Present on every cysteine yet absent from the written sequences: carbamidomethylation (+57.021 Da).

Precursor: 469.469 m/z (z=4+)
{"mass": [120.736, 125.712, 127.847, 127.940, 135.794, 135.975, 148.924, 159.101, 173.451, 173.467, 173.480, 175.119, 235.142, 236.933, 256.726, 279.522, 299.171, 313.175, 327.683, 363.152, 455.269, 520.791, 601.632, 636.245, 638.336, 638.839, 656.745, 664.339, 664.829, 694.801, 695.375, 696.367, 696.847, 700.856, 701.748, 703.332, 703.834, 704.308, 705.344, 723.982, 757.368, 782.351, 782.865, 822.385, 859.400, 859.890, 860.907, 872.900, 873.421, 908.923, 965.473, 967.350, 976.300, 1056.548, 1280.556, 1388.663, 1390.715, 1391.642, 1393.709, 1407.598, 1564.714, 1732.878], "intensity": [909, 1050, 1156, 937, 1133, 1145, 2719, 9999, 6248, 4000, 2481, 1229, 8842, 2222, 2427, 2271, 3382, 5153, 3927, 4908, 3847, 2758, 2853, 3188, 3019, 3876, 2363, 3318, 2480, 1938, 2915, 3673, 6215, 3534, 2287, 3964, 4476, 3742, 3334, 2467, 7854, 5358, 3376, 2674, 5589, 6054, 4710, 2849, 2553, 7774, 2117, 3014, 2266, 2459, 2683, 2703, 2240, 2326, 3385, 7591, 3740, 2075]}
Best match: DTEEGSSEDRVGQRGPR
Assignment confidence: 0.99
Next best: none in contention
Elemental formula: C72H119N27O32
Theoretical neutral mass: 1873.8514 Da
Protein match: Microtubule-actin cross-linking factor 1, isoforms 1/2/3/4 (Macf1, Q9QXZ0)
Organism: Mus musculus
Fragment ions: y1 = 175.12, z1 = 159.10, z3 = 313.18, z4(2+) = 235.14, z5(2+) = 299.17, z6(2+) = 327.68, z8(2+) = 455.27, z12(2+) = 664.34, z14(2+) = 757.37, c3 = 363.15, c6 = 636.25, c9 = 967.35, c13 = 1407.60, c13(2+) = 704.31, c14(2+) = 782.35, c16(2+) = 859.40

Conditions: The sample is from Mus musculus. Recorded for this sample: run type: fraction series; strain: C57BL/6; material: cerebellum; extract: synaptosome fraction; treatment: DSSO cross-linking; fraction: SCX fraction 18. Proteolytic enzyme: trypsin. The spectra come from LTQ Orbitrap Elite, and fragmentation was by ETD.